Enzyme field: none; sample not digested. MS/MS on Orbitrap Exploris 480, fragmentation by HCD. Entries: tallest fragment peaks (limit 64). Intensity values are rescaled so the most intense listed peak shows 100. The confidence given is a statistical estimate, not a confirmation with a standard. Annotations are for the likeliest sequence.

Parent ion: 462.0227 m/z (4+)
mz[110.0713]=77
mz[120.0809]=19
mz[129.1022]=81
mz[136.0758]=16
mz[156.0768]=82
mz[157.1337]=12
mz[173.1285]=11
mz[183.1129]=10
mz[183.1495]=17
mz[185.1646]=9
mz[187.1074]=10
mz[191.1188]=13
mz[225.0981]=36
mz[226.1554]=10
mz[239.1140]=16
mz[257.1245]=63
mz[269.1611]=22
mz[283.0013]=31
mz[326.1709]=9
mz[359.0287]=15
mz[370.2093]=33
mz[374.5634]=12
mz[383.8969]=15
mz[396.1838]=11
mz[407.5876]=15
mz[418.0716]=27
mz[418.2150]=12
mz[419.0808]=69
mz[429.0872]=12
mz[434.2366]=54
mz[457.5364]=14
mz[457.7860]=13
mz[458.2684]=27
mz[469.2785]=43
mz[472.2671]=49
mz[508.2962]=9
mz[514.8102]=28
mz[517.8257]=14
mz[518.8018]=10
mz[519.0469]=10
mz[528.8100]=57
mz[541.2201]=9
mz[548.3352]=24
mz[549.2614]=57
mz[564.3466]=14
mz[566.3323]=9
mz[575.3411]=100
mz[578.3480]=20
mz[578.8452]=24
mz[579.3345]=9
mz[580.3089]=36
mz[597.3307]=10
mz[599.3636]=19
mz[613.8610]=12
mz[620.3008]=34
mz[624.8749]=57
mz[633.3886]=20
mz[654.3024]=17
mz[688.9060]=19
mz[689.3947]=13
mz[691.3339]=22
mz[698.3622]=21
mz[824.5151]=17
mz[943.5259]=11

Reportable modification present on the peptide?
No modification to report.

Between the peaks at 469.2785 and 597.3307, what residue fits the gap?
Here the gap is 128.0522, a match for glutamine (Q) with its residue mass of 128.0586.

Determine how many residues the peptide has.
17 amino acid residues.

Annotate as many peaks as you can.
156.0768 is y1+, 257.1245 is y2+, 370.2093 is y3+, 469.2785 is y4+, 597.3307 is y5+, 599.3636 is b6+, 824.5151 is b8+, 517.8257 is b10++, 575.3411 is b11++, 383.8969 is b11+++, 624.8749 is b12++, 688.9060 is b13++, 239.1140 is y2-H2O+, 580.3089 is y5-NH3+, 566.3323 is b11-H2O++, 326.1709 is internal PID, 110.0713 is H immonium

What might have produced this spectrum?
- SGGRLKPKPIDVQVITH | 99%